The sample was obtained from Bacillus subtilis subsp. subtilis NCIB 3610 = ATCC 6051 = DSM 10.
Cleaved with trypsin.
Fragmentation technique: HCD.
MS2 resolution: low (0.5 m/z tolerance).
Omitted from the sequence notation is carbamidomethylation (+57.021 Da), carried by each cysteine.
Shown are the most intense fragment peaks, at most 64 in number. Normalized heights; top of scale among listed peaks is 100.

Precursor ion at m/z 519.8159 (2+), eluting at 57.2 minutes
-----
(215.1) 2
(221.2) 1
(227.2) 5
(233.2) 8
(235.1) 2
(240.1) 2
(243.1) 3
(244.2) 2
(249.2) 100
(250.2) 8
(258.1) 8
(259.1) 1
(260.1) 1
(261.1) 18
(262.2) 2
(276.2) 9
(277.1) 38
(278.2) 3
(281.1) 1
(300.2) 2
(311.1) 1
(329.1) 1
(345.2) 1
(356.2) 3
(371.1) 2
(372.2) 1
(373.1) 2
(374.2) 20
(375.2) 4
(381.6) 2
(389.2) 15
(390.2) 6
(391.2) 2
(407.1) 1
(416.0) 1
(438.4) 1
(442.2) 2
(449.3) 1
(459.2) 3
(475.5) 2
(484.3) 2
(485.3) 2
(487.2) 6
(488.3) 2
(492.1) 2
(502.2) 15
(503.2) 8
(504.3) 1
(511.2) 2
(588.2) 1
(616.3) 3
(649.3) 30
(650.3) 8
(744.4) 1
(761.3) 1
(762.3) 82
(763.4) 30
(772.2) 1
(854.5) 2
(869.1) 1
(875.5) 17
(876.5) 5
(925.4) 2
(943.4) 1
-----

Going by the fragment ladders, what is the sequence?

The uncharged mass of the precursor at m/z 519.8159 (2+) is 1037.617 Da.

y-ion ladder, read starting at the C-terminus, from H2O plus a proton (19.018):
y2 276.2: +257.2 = a gap (could be A + W, or C(+57.02) + P, or E + K/Q, or R + T, in either order)
y3 389.2: +113.0 = L/I
y4 502.2: +113.0 = L/I
y5 649.3: +147.1 = F
y6 762.3: +113.0 = L/I
y7 875.5: +113.2 = L/I
Gap between the last y ion and the whole peptide (MH+): 163.1 = Y

b series (read from the N-terminus; start 1.007, a proton):
b2 277.1: +276.1 = a gap (could be E + F, or E + M(+15.99), or L/I + Y, in either order)
b3 390.2: +113.1 = L/I

From these steps alone: YLLFLL<257.2>. Mass does not tell L from I, so L stands for either.

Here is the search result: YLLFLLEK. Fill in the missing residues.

257.2 = EK (calculated 257.138)
Whole peptide: calculated 1037.616 Da, measured 1037.617.

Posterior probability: 0.99
Identified fragments: 249.2 a_2 | 762.3 y_6 | 277.1 b_2 | 649.3 y_5 | 875.5 y_7 | 389.2 y_3 | 502.2 y_4 | 276.2 y_2 | 258.1 y_2-H2O | 390.2 b_3 | 876.5 y_7+i | 391.2 b_3+i